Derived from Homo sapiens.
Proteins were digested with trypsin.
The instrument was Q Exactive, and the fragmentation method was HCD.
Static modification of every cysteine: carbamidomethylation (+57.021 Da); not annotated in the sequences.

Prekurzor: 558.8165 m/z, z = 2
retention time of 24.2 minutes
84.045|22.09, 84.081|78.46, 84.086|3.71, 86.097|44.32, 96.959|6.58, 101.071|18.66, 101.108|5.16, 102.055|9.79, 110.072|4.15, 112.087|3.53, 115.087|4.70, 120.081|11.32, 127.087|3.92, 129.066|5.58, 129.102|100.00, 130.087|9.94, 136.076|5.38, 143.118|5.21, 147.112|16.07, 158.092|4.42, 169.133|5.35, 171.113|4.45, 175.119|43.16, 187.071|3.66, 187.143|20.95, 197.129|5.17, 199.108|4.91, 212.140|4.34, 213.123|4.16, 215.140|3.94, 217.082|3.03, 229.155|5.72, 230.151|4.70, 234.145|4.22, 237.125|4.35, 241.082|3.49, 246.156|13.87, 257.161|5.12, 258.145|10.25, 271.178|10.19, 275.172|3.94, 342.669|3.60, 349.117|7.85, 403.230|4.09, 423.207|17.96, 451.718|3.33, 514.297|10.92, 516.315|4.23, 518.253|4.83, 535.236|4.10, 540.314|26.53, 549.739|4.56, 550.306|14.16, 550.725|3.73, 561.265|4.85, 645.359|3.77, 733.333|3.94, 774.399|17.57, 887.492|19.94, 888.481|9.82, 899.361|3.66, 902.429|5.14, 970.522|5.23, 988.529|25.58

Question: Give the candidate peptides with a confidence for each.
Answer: KTIEELQQK
Probability correct: 0.99

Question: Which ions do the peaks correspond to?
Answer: 147.112 y1, 275.172 y2, 403.230 y3, 516.315 y4, 645.359 y5, 774.399 y6, 887.492 y7, 988.529 y8, 230.151 b2, 970.522 b8, 129.102 y1-H2O, 130.087 y1-NH3, 257.161 y2-H2O, 258.145 y2-NH3, 212.140 b2-H2O, 213.123 b2-NH3, 101.108 a1, 550.306 precursor-NH3++, 84.045 E-H2O immonium, 84.081 K-NH3 immonium, 86.097 L/I immonium, 101.071 Q immonium, 102.055 E immonium

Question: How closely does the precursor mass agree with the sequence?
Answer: The mass error is -0.2 ppm, as the calculated m/z is 558.8166.

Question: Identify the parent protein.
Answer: Keratin, type I cuticular Ha1 (KRT31, Q15323), residues 108 to 116 (not unique: other genes encoding it, 3).

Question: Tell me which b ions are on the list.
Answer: b2 and b8.